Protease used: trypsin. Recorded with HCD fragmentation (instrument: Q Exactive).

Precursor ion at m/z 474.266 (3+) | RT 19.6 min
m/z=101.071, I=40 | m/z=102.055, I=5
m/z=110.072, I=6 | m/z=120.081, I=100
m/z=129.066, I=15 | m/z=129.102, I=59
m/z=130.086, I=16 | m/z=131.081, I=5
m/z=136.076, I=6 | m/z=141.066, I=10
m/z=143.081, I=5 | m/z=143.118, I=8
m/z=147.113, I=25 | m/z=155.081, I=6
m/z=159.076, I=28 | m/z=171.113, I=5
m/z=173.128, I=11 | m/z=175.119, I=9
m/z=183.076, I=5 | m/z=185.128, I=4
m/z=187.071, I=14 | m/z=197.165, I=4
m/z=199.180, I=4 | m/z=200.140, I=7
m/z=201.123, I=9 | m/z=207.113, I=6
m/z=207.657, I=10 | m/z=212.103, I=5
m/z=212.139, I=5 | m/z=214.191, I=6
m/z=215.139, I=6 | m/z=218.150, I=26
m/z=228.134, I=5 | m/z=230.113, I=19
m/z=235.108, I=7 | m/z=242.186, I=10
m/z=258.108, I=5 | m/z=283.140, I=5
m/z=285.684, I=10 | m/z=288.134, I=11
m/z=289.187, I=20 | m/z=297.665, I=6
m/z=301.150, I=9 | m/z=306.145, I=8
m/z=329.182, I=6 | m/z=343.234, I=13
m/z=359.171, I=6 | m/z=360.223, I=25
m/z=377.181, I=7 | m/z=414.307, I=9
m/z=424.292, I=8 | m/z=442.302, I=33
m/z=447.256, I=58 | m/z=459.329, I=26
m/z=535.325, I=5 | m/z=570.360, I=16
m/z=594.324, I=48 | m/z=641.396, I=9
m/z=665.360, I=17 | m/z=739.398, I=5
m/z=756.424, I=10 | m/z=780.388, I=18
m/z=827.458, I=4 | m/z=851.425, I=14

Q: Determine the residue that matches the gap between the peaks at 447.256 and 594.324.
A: The spacing of 147.068 matches phenylalanine (F), whose residue mass is 147.068.

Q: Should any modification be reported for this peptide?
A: Yes, it is modified: deamidation on N7.

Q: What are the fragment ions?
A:
m/z 120.081: imm F
m/z 129.102: y1-H2O
m/z 447.256: y5
m/z 594.324: y6
m/z 101.071: imm Q
m/z 442.302: b4
m/z 159.076: int(SA)
m/z 218.150: y2
m/z 360.223: y4
m/z 147.113: y1
m/z 289.187: y3
m/z 230.113: int(SAA)
m/z 780.388: y8
m/z 665.360: y7
m/z 130.086: y1-NH3
m/z 570.360: b5
m/z 851.425: y9
m/z 187.071: int(AN(deam))
m/z 343.234: b3
m/z 288.134: int(AFS-H2O)
m/z 285.684: b5^2
m/z 242.186: b2
m/z 756.424: b7
m/z 141.066: int(SA-H2O)
m/z 201.123: y2-NH3
m/z 301.150: int(SAAA)
m/z 414.307: a4
m/z 641.396: b6
m/z 424.292: b4-H2O
m/z 306.145: int(AFS)
m/z 377.181: int(AFSA)
m/z 235.108: int(FS)
m/z 200.140: y2-H2O
m/z 215.139: int(LT)
m/z 214.191: a2
m/z 297.665: y6^2
m/z 207.113: int(FS-CO)
m/z 329.182: int(TVQ)
m/z 131.081: int(SA-CO)
m/z 258.108: int(AN(deam)A)
m/z 228.134: int(VQ)
m/z 143.081: int(AA)
m/z 212.103: int(SAA-H2O)
m/z 739.398: b7-NH3
m/z 827.458: b8

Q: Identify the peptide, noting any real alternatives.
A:
  KLTVQAN(deam)AFSAAAK (almost certain, 99%)

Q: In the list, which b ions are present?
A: b2, b3, b4, b5, b6, b7 and b8.

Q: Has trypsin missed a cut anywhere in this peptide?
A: Number missed: 1, directly after K1.